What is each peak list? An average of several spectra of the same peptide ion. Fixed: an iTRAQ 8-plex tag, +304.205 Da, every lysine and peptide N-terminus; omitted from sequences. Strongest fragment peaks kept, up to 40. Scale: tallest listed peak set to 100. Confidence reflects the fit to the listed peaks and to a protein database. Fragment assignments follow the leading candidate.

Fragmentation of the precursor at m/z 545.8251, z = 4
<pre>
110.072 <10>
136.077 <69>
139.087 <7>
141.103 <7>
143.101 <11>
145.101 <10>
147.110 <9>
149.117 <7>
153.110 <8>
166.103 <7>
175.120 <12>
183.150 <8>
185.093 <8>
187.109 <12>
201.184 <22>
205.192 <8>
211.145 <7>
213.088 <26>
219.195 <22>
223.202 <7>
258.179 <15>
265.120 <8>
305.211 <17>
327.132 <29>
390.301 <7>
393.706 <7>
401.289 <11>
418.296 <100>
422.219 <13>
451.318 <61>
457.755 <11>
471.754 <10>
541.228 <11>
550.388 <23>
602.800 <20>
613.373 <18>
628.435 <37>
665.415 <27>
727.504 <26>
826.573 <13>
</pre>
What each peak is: 451.318 is y1, 550.388 is y2, 665.415 is y3, 418.296 is b1, 628.435 is b3, 727.504 is b4, 826.573 is b5, 390.301 is a1, 183.150 is PI-CO internal, 185.093 is PD-CO internal, 211.145 is PI internal, 213.088 is PD internal, 265.120 is YT internal, 327.132 is PDN internal, 541.228 is PDNVD internal, 136.077 is immonium Y, 305.211 is tag ion
Candidate: LPIVVYTPDNVDVK [confident, 99%]
PTMs: only the fixed ones | Theoretical neutral mass: 2179.2714 Da | Cleavages seen: 7 of 13 | Protein's organism: Escherichia coli | Residues whose order the peaks leave open: P2-I3, Y6-V11

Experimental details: The sample under study is from Escherichia coli. Spectra were acquired by HCD fragmentation.